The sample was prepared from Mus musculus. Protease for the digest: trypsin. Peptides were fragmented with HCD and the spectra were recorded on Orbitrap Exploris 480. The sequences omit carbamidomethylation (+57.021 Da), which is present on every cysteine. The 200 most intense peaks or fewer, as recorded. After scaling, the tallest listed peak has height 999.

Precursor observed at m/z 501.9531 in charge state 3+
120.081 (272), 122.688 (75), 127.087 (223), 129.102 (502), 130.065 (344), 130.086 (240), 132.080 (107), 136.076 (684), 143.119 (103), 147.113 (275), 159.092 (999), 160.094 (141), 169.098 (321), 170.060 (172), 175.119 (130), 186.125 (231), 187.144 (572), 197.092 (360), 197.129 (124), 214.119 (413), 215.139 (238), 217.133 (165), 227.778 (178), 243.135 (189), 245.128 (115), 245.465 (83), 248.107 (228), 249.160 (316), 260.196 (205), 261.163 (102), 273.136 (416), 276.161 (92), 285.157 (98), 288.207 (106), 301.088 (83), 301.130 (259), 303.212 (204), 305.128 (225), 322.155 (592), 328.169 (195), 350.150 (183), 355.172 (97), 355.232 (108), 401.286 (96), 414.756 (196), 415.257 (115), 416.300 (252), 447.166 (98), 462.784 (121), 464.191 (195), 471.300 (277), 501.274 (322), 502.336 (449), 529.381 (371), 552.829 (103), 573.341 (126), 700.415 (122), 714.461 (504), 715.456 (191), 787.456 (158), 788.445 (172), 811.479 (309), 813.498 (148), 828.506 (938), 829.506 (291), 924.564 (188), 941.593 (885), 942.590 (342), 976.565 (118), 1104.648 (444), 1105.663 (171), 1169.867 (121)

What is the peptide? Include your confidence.
VNWYLNGQLIRK
Confidence: very high

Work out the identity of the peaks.
147.113 = y1 | 303.212 = y2 | 416.300 = y3 | 529.381 = y4 | 714.461 = y6 | 828.506 = y7 | 414.756 = y7(2+) | 941.593 = y8 | 471.300 = y8(2+) | 1104.648 = y9 | 552.829 = y9(2+) | 214.119 = b2 | 129.102 = y1-H2O | 130.086 = y1-NH3 | 811.479 = y7-NH3 | 924.564 = y8-NH3 | 462.784 = y8-NH3(2+) | 197.092 = b2-NH3 | 186.125 = a2 | 273.136 = internal NW-CO | 285.157 = internal LNG | 301.130 = internal NW | 322.155 = internal WY-CO | 350.150 = internal WY | 355.232 = internal QLI | 464.191 = internal NWY | 136.076 = Y immonium | 159.092 = W immonium | 160.094 = W immonium isotope | 415.257 = y7(2+) isotope | 829.506 = y7 isotope | 942.590 = y8 isotope

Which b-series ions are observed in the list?
b2.